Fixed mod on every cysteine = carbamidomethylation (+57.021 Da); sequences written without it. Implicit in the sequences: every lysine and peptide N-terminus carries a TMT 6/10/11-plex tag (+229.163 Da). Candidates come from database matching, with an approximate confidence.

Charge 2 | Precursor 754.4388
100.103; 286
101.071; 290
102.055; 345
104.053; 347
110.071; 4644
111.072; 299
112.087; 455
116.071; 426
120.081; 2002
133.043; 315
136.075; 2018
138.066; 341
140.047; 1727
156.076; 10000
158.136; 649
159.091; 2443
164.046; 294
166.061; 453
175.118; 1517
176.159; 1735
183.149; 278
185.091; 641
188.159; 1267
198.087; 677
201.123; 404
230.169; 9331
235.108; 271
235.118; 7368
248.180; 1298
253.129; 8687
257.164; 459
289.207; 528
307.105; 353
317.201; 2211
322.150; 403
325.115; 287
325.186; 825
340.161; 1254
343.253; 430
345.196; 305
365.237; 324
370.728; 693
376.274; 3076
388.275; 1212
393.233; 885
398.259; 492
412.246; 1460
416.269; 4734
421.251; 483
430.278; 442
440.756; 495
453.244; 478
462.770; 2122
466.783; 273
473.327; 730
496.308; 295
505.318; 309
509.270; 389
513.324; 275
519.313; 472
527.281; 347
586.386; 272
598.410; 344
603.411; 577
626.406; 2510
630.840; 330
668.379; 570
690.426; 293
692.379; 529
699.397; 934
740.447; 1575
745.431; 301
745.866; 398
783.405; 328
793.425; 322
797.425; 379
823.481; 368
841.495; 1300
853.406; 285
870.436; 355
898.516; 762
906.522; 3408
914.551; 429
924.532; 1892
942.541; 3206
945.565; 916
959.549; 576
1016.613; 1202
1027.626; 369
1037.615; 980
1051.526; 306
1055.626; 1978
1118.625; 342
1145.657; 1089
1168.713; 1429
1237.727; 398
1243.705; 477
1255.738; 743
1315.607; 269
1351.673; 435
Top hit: SVPINTTILSPH
Certainty: high, 99%
Elemental formula: C65[13C]4H115N16[15N]O20 | Theoretical neutral mass: 1506.8609 Da | Precursor error: +1.4 ppm | Explained intensity: 59% | Bond coverage: 11 of 11 | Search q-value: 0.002 | Protein: calcium/calmodulin-dependent protein kinase (NEMVEDRAFT_v1g220432, A7T0H5) | Organism: Nematostella vectensis | Measured neutral mass: 1506.863 Da
Fragment ions: 110.07 = imm. H | 138.07 = y1-H2O | 156.08 = y1 | 185.09 = SP internal | 201.12 = LS internal | 230.17 = whole tag | 235.12 = y2-H2O | 253.13 = y2 | 289.21 = a1 | 317.20 = b1 | 322.15 = y3-H2O | 325.19 = y6-H2O^2+ | 340.16 = y3 | 388.28 = a2 | 398.26 = b2-H2O | 416.27 = b2 | 453.24 = y4 | 513.32 = b3 | 527.28 = PINTT internal | 598.41 = a4 | 626.41 = b4 | 740.45 = b5 | 745.43 = parent-H2O^2+ | 823.48 = b6-H2O | 841.50 = b6 | 914.55 = a7 | 924.53 = b7-H2O | 942.54 = b7 | 1027.63 = a8 | 1037.62 = b8-H2O | 1055.63 = b8 | 1168.71 = b9 | 1237.73 = b10-H2O | 1255.74 = b10

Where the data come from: This one is from Nematostella vectensis. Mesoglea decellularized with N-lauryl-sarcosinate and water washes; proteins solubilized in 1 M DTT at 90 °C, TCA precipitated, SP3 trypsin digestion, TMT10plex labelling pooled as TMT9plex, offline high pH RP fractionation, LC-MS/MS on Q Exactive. Digestion was done with trypsin. Measured on Q Exactive.